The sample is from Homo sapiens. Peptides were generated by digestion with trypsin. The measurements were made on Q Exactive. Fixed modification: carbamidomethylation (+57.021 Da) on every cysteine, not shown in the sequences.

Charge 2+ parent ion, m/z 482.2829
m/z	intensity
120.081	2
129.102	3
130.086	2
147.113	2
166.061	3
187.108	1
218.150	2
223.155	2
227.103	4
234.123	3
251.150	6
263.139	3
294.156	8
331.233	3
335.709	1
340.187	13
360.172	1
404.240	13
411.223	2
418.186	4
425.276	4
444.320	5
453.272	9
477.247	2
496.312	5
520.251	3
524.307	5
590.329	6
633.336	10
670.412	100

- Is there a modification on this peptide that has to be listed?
  Modified: yes (carbamylation on the N-terminus).

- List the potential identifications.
  (+43.01)-IHPELLAK
Certainty: fairly confident

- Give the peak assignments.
  a1 at 129.102, y1-NH3 at 130.086, y1 at 147.113, y2 at 218.150, int(PE) at 227.103, b2 at 294.156, y3 at 331.233, y6++ at 335.709, int(PEL) at 340.187, y7++ at 404.240, y4 at 444.320, int(PELL) at 453.272, int(HPEL) at 477.247, b4 at 520.251, int(PELLA) at 524.307, b5 at 633.336, y6 at 670.412

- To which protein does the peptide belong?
  Core histone macro-H2A.2 (MACROH2A2, Q9P0M6), residues 109 to 116; the same sequence is also encoded elsewhere (other genes: 1).

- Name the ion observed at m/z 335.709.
  m/z 335.709 corresponds to y6++, i.e. the last 6 residues (PELLAK), charge 2+.

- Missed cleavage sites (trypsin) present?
  None were missed.

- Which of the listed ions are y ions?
  y1, y2, y3, y4, y6 and y7.